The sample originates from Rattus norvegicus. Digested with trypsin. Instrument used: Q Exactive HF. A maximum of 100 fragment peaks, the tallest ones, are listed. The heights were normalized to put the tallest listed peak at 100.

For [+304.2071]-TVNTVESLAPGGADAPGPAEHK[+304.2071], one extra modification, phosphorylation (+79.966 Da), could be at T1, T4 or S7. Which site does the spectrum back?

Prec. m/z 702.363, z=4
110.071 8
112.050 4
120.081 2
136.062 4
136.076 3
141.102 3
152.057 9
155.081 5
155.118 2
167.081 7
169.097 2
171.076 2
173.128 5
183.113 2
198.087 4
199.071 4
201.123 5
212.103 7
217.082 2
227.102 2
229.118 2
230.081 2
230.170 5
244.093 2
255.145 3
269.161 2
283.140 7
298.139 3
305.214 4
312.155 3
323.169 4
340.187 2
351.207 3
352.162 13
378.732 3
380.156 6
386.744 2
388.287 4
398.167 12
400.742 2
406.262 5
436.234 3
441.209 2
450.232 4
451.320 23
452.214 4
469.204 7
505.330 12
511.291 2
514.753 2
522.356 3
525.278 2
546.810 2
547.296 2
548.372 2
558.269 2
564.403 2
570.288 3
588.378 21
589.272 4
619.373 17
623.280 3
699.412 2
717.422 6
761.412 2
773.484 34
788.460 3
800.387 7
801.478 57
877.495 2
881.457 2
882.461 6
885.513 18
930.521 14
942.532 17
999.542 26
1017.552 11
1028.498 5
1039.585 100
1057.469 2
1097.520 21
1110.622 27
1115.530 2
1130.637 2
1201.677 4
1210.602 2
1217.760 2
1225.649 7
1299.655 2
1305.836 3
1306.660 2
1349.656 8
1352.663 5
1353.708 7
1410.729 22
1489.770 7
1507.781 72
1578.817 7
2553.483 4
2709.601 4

The modification resides on T4; written in full, [+304.2071]-TVNT[+79.9663]VESLAPGGADAPGPAEHK[+304.2071]. Looking at b1 at 406.262, b2 at 505.330 and b3 at 619.373, the match is with T4, not with T1. Looking at b4 at 800.387 and b6 at 1028.498, the match is with T4, not with S7.

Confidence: 99%
Peaks accounted for: immonium H = 110.071 | int AP-28 = 141.102 | int PG = 155.081 | int AP = 169.097 | int SL-28 = 173.128 | int SL-18 = 183.113 | int ES-18 = 199.071 | int SL = 201.123 | int PGG = 212.103 | int ES = 217.082 | int VE = 229.118 | int GAD = 244.093 | int APGG = 283.140 | int PAE = 298.139 | intact tag = 305.214 | int APGP = 323.169 | int PGGAD = 398.167 | b1 = 406.262 | y1 = 451.320 | int PGPAE = 452.214 | int PGGADA = 469.204 | b2 = 505.330 | y7-18^2+ = 511.291 | y8-18^2+ = 546.810 | y8-17^2+ = 547.296 | y2 = 588.378 | int PGPAEH = 589.272 | b3 = 619.373 | y3-18 = 699.412 | y3 = 717.422 | y4 = 788.460 | b4 = 800.387 | b5-98 = 801.478 | y5 = 885.513 | b6-98 = 930.521 | y6 = 942.532 | b7-98 = 1017.552 | b6 = 1028.498 | y7 = 1039.585 | b7-18 = 1097.520 | y8 = 1110.622 | b7 = 1115.530 | b8-98 = 1130.637 | b9-98 = 1201.677 | b8-18 = 1210.602 | y9 = 1225.649 | b9 = 1299.655 | y11 = 1353.708 | y12 = 1410.729 | y13-18 = 1489.770 | y13 = 1507.781 | y14 = 1578.817